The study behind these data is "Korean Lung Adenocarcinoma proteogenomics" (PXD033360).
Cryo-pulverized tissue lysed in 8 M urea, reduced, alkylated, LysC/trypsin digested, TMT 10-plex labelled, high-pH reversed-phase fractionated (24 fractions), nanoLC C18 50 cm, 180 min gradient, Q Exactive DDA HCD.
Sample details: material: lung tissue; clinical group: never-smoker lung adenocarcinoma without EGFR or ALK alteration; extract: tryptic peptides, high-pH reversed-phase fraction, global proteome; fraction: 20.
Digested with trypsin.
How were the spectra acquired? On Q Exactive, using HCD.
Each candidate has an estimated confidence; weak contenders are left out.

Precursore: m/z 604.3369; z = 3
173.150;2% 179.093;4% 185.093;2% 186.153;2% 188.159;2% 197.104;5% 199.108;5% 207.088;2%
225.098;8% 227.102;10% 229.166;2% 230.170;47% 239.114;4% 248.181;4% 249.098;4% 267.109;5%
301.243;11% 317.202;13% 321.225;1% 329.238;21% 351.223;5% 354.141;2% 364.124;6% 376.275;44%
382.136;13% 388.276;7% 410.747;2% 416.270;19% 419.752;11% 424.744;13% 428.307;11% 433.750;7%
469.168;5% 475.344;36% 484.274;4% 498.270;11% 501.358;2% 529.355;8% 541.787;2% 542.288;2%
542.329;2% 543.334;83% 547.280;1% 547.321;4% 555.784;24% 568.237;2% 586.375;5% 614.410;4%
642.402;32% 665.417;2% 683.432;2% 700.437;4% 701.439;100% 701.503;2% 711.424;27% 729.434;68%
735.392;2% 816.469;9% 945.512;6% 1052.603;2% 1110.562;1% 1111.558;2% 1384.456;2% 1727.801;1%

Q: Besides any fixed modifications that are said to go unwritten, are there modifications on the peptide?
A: Yes, it bears a TMT 6/10/11-plex tag on the N-terminus and a TMT 6/10/11-plex tag on K12.

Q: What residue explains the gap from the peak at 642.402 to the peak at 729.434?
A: A gap of 87.032 fits serine (S), residue mass 87.032.

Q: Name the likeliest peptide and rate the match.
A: (tmt)-VVDVSHEDPEVK(tmt)
Est. probability: 0.99

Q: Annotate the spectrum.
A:
376.275	y1
475.344	y2
701.439	y4
351.223	y4^2
816.469	y5
945.512	y6
541.787	y7^2
329.238	b1
428.307	b2
543.334	b3
642.402	b4
729.434	b5
433.750	b6^2
498.270	b7^2
1110.562	b8
555.784	b8^2
586.375	y3-18
683.432	y4-18
711.424	b5-18
424.744	b6-18^2
301.243	a1
614.410	a4
197.104	int. SH-28
199.108	int. PE-28
207.088	int. SH-18
225.098	int. SH
227.102	int. PE
239.114	int. HE-28
249.098	int. HE-18
267.109	int. HE
354.141	int. SHE
364.124	int. HED-18
382.136	int. HED
469.168	int. SHED
230.170	whole tag
542.288	y7^2 M+1
1111.558	b8 M+1

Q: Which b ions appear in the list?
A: b1, b2, b3, b4, b5, b6, b7 and b8.

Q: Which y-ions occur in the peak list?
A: y1, y2, y4, y5, y6 and y7.

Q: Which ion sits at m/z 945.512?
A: Ion y6 is the peak at m/z 945.512: the last 6 residues (EDPEVK), charge 1+.

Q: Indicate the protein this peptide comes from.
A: Immunoglobulin gamma-1 heavy chain (P0DOX5), residues 265 to 276 (shared; other genes: 1).